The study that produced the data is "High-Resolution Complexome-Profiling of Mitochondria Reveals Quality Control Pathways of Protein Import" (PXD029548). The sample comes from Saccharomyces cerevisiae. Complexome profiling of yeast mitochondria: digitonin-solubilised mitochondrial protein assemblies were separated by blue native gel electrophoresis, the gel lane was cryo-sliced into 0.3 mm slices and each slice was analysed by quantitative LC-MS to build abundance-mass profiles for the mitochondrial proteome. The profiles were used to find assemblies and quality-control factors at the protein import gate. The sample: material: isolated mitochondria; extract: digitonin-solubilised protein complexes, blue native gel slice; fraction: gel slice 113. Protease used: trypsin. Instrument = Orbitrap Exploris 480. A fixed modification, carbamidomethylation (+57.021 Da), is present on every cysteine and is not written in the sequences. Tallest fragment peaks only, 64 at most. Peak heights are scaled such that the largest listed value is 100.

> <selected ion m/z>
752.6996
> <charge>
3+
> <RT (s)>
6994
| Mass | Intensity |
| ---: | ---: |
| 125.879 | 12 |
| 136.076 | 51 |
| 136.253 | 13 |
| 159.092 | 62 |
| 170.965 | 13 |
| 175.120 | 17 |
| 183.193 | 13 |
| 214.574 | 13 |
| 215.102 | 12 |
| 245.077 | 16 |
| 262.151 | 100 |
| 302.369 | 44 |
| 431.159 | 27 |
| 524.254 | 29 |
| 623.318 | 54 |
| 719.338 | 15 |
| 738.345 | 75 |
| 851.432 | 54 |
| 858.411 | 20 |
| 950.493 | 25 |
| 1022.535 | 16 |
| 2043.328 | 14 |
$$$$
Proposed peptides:
* DEWLTNVVDYAVLDVFDSR (confident, 99%)
Species: Saccharomyces cerevisiae | Observed mass: 2255.077 Da
Marked peaks: 136.076 is imm(Y), 159.092 is imm(W), 175.120 is y1, 215.102 is internal VD, 245.077 is b2, 262.151 is y2, 431.159 is b3, 524.254 is y4, 623.318 is y5, 738.345 is y6, 851.432 is y7, 858.411 is b7, 950.493 is y8